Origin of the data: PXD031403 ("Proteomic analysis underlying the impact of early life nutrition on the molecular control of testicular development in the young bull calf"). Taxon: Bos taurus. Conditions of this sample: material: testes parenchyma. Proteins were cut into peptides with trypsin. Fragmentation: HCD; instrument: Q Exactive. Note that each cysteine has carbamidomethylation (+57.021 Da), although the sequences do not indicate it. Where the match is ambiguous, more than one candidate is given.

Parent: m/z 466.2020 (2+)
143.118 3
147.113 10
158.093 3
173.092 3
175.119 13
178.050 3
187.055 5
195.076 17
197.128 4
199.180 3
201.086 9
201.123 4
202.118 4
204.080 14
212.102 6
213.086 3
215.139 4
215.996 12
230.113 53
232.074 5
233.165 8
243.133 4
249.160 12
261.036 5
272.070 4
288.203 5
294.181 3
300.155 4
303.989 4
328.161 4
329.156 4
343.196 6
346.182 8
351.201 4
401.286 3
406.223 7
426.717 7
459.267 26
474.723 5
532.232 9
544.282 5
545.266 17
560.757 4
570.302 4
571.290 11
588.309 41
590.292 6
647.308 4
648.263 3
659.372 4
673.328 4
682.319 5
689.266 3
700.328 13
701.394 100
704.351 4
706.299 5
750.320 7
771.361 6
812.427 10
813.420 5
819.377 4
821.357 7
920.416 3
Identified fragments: 147.113 (y1), 204.080 (a2), 232.074 (b2), 294.181 (y2), 351.201 (y3), 571.290 (y5), 682.319 (y6-H2O), 700.328 (y6), 771.361 (y7)
Ranked matches:
1. CAEGYGFK [0.90]
Precursor error: -1.2 ppm | Protein match: protein-tyrosine-phosphatase (PTPRM, E1BPU9) | Taxon: Bos taurus | Neutral mass: 930.389 Da | Residues whose order the peaks leave open: G4-Y5
Apparently also in the isolation window: TQLEINGR, 2+, precursor 465.75. Ions: 175.119 (y1), 230.113 (b2), 343.196 (b3), 346.182 (y3), 459.267 (y4), 588.309 (y5), 701.394 (y6)